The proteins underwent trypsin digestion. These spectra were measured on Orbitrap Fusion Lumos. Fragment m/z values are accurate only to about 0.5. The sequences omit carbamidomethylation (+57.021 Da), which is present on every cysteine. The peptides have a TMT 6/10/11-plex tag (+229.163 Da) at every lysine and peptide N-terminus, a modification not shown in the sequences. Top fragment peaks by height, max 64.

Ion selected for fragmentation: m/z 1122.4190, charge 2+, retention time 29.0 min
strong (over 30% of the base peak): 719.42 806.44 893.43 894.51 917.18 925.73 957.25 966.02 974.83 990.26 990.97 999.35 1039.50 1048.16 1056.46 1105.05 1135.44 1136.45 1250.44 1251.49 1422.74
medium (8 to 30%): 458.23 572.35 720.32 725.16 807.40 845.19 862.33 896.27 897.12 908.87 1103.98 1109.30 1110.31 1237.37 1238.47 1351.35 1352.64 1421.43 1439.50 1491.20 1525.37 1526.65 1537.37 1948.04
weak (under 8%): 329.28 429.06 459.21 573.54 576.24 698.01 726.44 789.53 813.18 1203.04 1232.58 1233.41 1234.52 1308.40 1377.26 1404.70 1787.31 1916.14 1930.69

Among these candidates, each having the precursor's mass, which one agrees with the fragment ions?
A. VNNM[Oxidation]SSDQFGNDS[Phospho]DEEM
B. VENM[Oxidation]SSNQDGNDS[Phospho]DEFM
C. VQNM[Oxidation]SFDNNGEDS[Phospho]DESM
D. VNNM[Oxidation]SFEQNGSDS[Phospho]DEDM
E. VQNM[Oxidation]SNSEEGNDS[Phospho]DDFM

B

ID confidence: very strong, 99%
Ion assignments: b1 (329.28); b2 (458.23); b2 M+1 (459.21); b3 (572.35); b3 M+1 (573.54); b4 (719.42); b4 M+1 (720.32); y6-H3PO4 (725.16); b5-NH3 (789.53); b5 (806.44); b5 M+1 (807.40); b6 (893.43); b6 M+1 (894.51); y8-H3PO4 (896.27); y9 (1109.30); y9 M+1 (1110.31); b8 (1135.44); b9-H2O (1232.58); y10 (1237.37); y10 M+1 (1238.47); b9 (1250.44); y11 (1351.35); b11-NH3 (1404.70); b11 or y12-NH3 (1421.43); y13 (1525.37); b15-NH3 (1930.69)